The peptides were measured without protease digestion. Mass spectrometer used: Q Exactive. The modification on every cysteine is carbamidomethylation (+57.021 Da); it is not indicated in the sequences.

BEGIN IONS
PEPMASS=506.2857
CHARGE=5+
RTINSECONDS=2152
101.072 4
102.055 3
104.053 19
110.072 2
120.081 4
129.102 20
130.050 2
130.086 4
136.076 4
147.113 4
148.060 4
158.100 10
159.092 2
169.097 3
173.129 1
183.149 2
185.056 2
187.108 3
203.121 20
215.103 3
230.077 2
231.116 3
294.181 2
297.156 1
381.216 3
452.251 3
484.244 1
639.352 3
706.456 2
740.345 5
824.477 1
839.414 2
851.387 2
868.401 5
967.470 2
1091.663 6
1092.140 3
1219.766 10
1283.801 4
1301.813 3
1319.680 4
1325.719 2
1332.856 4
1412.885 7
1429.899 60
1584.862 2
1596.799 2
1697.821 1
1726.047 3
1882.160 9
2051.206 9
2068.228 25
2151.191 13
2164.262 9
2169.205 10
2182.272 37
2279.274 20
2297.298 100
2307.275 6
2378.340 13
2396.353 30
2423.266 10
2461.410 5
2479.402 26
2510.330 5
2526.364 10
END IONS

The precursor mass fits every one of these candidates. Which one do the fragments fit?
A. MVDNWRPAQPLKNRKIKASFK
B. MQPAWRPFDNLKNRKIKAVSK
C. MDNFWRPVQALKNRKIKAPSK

A, namely MVDNWRPAQPLKNRKIKASFK. b and y ions with a match: 15 for A, 2 for B and 2 for C.

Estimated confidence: near certain, 99%
Fragment ions: 147.113: y1, 294.181: y2, 381.216: y3, 452.251: y4, 1091.663: y9, 1219.766: y10, 1332.856: y11, 1429.899: y12, 1726.047: y15, 1882.160: y16, 2068.228: y17, 2182.272: y18, 2297.298: y19, 2396.353: y20, 231.116: b2, 129.102: y1-18, 130.086: y1-17, 1412.885: y12-17, 2051.206: y17-17, 2164.262: y18-18, 2279.274: y19-18, 2378.340: y20-18, 203.121: a2, 169.097: PA internal, 187.108: VD-28 internal, 215.103: VD internal, 230.077: DN internal, 297.156: PAQ internal, 101.072: imm Q, 104.053: imm M, 120.081: imm F, 159.092: imm W